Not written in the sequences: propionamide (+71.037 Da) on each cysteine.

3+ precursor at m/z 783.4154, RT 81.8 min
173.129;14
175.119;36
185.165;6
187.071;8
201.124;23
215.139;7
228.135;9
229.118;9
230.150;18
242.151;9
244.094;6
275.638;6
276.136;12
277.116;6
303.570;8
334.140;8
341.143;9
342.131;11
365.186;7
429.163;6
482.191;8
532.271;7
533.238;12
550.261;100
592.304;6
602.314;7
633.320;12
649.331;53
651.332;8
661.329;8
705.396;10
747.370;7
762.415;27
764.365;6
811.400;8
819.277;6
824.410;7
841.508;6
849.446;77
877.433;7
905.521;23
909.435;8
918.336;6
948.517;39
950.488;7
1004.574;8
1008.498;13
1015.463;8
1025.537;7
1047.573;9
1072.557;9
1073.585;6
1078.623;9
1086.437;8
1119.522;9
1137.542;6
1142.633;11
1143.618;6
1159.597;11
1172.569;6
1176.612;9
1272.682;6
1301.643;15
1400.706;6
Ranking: {"TKYPGTYLTFEVVSLVPYDR": 0.90}
Modifications: none | Calculated mass: 2347.2100 Da | Mass error: +6.1 ppm | Bond coverage: 10 of 19 | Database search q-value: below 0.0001 | Species: Bos taurus
Marked peaks:
m/z 175.119: y1
m/z 550.261: y4
m/z 275.638: y4(2+)
m/z 649.331: y5
m/z 762.415: y6
m/z 849.446: y7
m/z 948.517: y8
m/z 230.150: b2
m/z 811.400: b7
m/z 1025.537: b9
m/z 1301.643: b11
m/z 1400.706: b12
m/z 533.238: y4-17
m/z 1159.597: y10-17
m/z 1008.498: b9-17
m/z 173.129: int. SL-28
m/z 201.124: int. SL
m/z 215.139: int. LT
m/z 229.118: int. EV

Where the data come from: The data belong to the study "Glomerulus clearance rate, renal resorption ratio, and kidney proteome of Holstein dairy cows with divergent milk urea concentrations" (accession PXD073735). Species of origin: Bos taurus. The sample: strain: German Holstein; material: kidney cortex and medulla; medium: total mixed ration, 15% crude protein. Proteins were digested with trypsin. MS instrument: Q Exactive HF.